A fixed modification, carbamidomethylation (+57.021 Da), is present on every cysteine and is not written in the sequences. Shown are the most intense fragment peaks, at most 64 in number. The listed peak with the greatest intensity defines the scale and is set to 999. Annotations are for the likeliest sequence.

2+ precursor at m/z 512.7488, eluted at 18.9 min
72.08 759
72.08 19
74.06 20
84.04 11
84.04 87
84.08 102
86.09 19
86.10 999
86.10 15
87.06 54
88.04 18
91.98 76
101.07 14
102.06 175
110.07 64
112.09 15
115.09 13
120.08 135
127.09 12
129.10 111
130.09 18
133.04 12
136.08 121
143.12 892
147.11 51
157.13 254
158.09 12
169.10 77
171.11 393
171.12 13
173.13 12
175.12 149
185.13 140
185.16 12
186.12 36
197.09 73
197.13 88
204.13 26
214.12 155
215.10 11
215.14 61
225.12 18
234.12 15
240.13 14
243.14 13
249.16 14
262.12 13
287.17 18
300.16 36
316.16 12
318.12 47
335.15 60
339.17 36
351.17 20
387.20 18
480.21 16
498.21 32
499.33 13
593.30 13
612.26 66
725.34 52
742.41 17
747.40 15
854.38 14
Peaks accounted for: imm(E-H2O) = 84.04; imm(L/I) = 86.10; imm(N) = 87.06; imm(E) = 102.06; imm(R-NH3) = 112.09; imm(C(cam)) = 133.04; imm(Y) = 136.08; a2 = 143.12; y1-NH3 = 158.09; b2 = 171.11; y1 = 175.12; LE-CO internal = 215.14; LE-H2O internal = 225.12; LE internal = 243.14; b3 = 300.16; y2-NH3 = 318.12; y2 = 335.15; y3 = 498.21; y4 = 612.26; y5 = 725.34; y6 = 854.38
First choice: GLELNYCR
Reliability: very high, 99%
Monoisotopic mass: 1023.4808 Da | Precursor mass error: +2.2 ppm | Intensity explained: 56% | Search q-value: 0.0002

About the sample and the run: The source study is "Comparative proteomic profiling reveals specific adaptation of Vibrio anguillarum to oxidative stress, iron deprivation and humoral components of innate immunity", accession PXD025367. Sample details: organism: Vibrio anguillarum. enzyme=trypsin. Spectra were acquired by HCD fragmentation; the instrument was Q Exactive.